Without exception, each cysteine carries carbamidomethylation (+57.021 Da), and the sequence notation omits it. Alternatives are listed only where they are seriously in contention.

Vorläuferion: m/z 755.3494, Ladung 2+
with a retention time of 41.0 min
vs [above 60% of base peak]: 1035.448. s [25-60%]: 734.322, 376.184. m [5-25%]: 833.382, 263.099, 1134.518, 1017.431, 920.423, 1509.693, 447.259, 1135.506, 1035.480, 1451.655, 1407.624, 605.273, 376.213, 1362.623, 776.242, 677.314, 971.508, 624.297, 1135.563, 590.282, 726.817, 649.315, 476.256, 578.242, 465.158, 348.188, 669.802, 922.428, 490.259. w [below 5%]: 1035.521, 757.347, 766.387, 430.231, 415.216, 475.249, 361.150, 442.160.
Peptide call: FDLVDSVEDDDLK (near certain, 99%)
Chemical formula: C65H100N14O27
Matched intensity: 74%
Protein match: HesB protein family (CCNA_02088, A0A0H3C9R3)
Protein positions: 45-57
Protein's organism: Caulobacter vibrioides
Measured neutral mass: 1508.684 Da
Peak identities: [(263.099, "b2"), (348.188, "a3"), (376.184, "b3"), (415.216, "int LVDS"), (447.259, "a4"), (475.249, "b4"), (490.259, "y4"), (590.282, "b5"), (605.273, "y5"), (624.297, "y11++"), (649.315, "a6"), (677.314, "b6"), (734.322, "y6"), (833.382, "y7"), (920.423, "y8"), (1017.431, "y9-H2O"), (1035.448, "y9"), (1134.518, "y10"), (1362.623, "y12"), (1509.693, "precursor")]

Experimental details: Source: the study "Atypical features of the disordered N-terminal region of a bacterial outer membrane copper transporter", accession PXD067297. The sample was obtained from Caulobacter vibrioides NA1000. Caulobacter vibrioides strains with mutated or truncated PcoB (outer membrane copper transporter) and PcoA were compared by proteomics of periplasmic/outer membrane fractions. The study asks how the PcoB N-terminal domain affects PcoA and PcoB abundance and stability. Protein digestion was performed with trypsin. MS/MS acquired on timsTOF Pro.